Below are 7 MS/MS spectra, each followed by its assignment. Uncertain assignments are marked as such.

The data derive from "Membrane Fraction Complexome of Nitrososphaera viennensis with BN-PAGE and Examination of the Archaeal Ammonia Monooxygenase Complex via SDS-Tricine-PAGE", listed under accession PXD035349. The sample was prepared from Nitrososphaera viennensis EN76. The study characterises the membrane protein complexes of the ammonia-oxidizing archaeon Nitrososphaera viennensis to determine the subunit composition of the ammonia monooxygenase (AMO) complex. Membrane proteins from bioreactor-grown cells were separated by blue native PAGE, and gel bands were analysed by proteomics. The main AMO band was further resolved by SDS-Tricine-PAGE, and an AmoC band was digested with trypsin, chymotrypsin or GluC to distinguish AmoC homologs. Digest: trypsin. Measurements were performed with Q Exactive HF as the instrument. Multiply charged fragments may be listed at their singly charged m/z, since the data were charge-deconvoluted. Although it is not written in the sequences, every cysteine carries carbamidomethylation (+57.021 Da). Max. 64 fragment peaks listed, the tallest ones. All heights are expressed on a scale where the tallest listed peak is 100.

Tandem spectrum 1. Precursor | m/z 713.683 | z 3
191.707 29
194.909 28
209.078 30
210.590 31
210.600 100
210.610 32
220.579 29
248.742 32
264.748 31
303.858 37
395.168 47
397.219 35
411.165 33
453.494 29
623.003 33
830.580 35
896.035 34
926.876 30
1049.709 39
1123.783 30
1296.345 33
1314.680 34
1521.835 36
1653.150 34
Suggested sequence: unknown
Observed mass: 2138.027 Da

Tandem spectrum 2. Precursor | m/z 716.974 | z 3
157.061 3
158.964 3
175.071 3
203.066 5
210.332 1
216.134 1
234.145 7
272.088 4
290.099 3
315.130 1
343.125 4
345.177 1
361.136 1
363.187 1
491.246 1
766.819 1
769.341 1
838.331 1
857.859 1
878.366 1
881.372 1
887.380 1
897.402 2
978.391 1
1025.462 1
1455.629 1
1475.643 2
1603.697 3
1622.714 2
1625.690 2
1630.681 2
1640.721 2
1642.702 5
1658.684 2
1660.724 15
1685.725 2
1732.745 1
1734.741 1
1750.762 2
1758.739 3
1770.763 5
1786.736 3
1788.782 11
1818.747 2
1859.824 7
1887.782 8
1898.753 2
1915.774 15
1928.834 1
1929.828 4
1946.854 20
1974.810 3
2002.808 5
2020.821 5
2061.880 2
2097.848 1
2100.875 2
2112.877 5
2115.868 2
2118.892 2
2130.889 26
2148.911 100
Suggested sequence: no peptide assigned
Observed mass: 2147.900 Da

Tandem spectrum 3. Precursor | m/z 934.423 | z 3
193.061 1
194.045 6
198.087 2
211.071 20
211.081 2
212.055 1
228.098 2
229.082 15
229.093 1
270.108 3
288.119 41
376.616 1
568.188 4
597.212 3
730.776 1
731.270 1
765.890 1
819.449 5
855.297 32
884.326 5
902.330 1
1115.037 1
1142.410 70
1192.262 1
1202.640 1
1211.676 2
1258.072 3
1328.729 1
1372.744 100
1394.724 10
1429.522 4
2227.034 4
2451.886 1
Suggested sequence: no reliable match
Observed mass: 2800.247 Da

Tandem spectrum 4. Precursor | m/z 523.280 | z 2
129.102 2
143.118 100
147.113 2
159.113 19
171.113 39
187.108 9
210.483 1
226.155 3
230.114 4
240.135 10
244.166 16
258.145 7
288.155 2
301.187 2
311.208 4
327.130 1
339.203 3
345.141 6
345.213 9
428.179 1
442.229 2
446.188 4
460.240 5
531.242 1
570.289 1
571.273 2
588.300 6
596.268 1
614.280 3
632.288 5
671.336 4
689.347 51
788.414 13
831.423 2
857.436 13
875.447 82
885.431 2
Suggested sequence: no reliable match
Observed mass: 1044.545 Da

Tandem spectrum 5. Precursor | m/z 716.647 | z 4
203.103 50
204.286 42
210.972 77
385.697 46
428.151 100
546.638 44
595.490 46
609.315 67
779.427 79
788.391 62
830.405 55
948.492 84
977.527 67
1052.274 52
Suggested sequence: TTLTLTPLKPTDVLSSAFGGTTKDITGK (prob. 0.60)
Observed mass: 2862.559 Da
Marked peaks: 203.103 b2, 977.527 y10

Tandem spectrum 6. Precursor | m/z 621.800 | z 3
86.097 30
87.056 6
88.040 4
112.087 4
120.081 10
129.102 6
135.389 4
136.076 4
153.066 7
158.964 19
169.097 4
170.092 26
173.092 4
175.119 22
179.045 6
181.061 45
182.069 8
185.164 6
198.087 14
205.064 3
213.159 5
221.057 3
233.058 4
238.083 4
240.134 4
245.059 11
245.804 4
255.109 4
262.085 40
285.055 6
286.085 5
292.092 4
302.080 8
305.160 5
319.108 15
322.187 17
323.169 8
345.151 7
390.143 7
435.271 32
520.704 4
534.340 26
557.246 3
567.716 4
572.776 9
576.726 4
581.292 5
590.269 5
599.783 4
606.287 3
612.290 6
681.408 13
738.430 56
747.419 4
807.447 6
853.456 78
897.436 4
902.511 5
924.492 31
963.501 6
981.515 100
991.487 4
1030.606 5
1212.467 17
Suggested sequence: no reliable match
Observed mass: 1862.378 Da

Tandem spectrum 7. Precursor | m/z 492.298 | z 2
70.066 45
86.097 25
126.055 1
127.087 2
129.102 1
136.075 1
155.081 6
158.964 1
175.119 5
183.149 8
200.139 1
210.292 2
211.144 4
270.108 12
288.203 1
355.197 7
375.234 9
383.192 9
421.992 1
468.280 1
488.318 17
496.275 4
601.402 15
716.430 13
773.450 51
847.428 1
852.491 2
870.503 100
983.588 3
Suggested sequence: IPGAKVVDGK (prob. 0.45)
Observed mass: 982.581 Da
Marked peaks: 70.066 Imm-P, 86.097 Imm-L/I, 127.087 int PG-CO, 129.102 y1-H2O, 155.081 int PG, 183.149 a2, 200.139 int AK, 211.144 b2, 716.430 y7, 773.450 y8, 852.491 y9-H2O, 870.503 y9, 983.588 p